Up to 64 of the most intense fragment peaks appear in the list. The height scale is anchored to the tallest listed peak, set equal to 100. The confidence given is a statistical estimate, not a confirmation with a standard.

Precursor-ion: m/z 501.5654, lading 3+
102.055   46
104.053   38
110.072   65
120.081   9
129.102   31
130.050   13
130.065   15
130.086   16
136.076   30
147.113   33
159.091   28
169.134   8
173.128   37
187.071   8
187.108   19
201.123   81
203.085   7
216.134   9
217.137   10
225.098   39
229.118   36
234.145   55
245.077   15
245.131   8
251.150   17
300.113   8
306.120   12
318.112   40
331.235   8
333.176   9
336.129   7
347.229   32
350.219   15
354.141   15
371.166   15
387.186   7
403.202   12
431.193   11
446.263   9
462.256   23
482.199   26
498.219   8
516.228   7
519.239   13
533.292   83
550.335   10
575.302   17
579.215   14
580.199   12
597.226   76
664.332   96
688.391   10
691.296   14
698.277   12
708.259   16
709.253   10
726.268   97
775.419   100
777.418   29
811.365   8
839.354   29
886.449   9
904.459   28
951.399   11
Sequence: HSEQDELMADISK, probability 75%; alternatively HSEQN[Deamidated]ELMADISK, probability 10%
Interpreted peaks for the leading candidate:
ion	m/z
y1	147.113
y2	234.145
y3	347.229
y4	462.256
y5	533.292
y6	664.332
y7	777.418
b2	225.098
b3	354.141
b4	482.199
b5	597.226
b6	726.268
b7	839.354
y1-18	129.102
y1-17	130.086
y2-18	216.134
b3-18	336.129
b5-18	579.215
b5-17	580.199
b6-18	708.259
a6	698.277
internal IS-28	173.128
internal AD	187.071
internal IS	201.123
internal MA	203.085
internal LM-28	217.137
internal DI	229.118
internal DE	245.077
internal LM	245.131
internal MAD	318.112
internal ADIS	387.186
internal LMAD	431.193
Imm-E	102.055
Imm-M	104.053
Imm-H	110.072

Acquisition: The sample was prepared from Homo sapiens. Sample conditions: method: Q Exactive, LC-MS/MS. The proteins were cleaved with trypsin. Fragmentation by HCD.